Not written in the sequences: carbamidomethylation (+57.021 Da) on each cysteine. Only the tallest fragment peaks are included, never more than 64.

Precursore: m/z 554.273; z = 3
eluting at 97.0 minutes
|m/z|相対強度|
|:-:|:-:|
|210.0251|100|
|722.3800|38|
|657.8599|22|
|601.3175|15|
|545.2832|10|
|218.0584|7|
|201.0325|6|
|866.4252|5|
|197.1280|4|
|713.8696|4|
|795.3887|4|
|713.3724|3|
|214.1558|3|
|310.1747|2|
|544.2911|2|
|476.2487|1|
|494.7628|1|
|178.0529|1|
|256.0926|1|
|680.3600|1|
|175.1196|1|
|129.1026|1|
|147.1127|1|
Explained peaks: {"y1": 175.1196, "b2": 218.0584, "y4": 476.2487, "y8(2+)": 494.7628, "y9(2+)": 544.2911, "y10(2+)": 601.3175, "y11(2+)": 657.8599, "y12-18(2+)": 713.3724, "y12-17(2+)": 713.8696, "y12(2+)": 722.3800}
Putative peptide: GCELNVRDQIEATR
Chance of being right: 0.99
Formula: C66H113N23O25S
Calculated monoisotopic mass: 1659.7999 Da
Matched intensity: 40%
Bond coverage: 7 of 13
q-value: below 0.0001
Protein match: Enoyl-[acyl-carrier-protein] reductase [NADH] (fabV, Q88E33)
Location: 20-33
Species: Pseudomonas putida
Residues the ladder does not order: G1-C2, R7-I10, E11-T13

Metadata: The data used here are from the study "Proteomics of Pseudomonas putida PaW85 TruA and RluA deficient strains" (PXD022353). Sample origin: Pseudomonas putida KT2440. Proteins were subjected to digestion with trypsin. The instrument used was LTQ Orbitrap XL.